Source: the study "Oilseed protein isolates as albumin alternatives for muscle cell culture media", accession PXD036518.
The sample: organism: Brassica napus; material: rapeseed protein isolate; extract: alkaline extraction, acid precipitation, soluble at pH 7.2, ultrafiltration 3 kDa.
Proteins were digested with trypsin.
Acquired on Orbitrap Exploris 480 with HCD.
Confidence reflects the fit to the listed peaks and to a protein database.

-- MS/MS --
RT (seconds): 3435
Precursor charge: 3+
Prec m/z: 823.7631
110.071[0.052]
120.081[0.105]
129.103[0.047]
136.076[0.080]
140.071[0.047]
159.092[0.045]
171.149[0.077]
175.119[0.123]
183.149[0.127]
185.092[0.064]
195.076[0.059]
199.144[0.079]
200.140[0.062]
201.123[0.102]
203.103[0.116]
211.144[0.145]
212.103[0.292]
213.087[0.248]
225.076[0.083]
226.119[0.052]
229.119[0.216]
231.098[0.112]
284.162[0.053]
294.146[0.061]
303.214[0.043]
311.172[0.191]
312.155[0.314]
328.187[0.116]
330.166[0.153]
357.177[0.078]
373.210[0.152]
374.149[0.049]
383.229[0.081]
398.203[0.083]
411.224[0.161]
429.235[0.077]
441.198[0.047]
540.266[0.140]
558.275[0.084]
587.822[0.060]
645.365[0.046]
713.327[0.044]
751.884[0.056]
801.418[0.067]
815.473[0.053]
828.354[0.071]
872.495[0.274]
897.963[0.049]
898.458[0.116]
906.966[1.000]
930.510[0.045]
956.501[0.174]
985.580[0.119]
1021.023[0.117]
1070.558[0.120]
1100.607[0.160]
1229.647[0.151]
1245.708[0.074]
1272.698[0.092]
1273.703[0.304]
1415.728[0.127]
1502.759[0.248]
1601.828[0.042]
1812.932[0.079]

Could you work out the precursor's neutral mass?
In daltons, 2468.267, from (m/z − 1.00728) × 3.

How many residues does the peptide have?
Peptide length = 22 residues.

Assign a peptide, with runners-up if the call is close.
ETVVEVPNVSWEDIGGLENVKR (probable, 90%)

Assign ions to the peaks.
159.092 = Imm-W, 171.149 = int. VV-CO, 175.119 = y1, 199.144 = int. VV, 201.123 = int. TV, 203.103 = a2, 212.103 = int. PN, 213.087 = b2-H2O, 229.119 = int. VE, 231.098 = b2, 303.214 = y2, 311.172 = int. VPN, 312.155 = b3-H2O, 328.187 = int. VVE, 330.166 = b3, 357.177 = int. LEN, 398.203 = int. PNVS, 411.224 = b4-H2O, 429.235 = b4, 540.266 = b5-H2O, 558.275 = b5, 645.365 = y5, 713.327 = int. PNVSWE, 751.884 = y13 2+, 801.418 = y14 2+, 815.473 = y7, 872.495 = y8, 897.963 = y16-H2O 2+, 898.458 = y16-NH3 2+, 906.966 = y16 2+, 956.501 = y17 2+, 985.580 = y9, 1021.023 = y18 2+, 1070.558 = y19 2+, 1100.607 = y10, 1229.647 = y11, 1415.728 = y12, 1502.759 = y13, 1601.828 = y14, 1812.932 = y16

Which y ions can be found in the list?
y1, y2, y5, y7, y8, y9, y10, y11, y12, y13, y14, y16, y17, y18 and y19.

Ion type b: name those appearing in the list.
b2, b3, b4 and b5.